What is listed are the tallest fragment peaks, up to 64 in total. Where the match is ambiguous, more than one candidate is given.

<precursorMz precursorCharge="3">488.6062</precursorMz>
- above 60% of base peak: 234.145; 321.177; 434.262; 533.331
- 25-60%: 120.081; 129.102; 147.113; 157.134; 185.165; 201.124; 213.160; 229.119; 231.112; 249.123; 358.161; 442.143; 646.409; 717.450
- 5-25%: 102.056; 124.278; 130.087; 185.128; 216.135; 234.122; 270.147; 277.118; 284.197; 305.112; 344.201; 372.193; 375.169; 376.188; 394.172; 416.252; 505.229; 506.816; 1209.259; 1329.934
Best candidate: EFIDIEAIVLSSK
Confidence: high, 99%
Chemical formula: C67H110N14O22; Theoretical neutral mass: 1462.7919 Da; Precursor error: +3.3 ppm; Bond coverage: 9 of 12; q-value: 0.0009; Organism: Sordaria macrospora; Precursor neutral mass: 1462.797 Da; Order taken from the database: E1-F2, I3-D4, I5-E6
Annotation: 533.331 y5; 321.177 y3; 434.262 y4; 234.145 y2; 201.124 internal-LS; 229.119 internal-ID; 185.165 internal-IV-CO; 147.113 y1; 249.123 a2; 120.081 F immonium; 129.102 y1-H2O; 717.450 y7; 213.160 internal-IV; 646.409 y6; 358.161 internal-DIE; 157.134 internal-AI-CO; 277.118 b2; 102.056 a1; 372.193 b3-H2O; 505.229 b4; 185.128 internal-AI; 216.135 y2-H2O; 130.087 y1-NH3; 416.252 y4-H2O; 376.188 internal-FID; 284.197 internal-AIV

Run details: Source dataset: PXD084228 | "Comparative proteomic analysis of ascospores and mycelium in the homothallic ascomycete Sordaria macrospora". Sample: Sordaria macrospora. Experimental condition: genotype: wild type; medium: SWG medium. The peptides result from digestion with trypsin. Instrument = Q Exactive HF; fragmentation = HCD.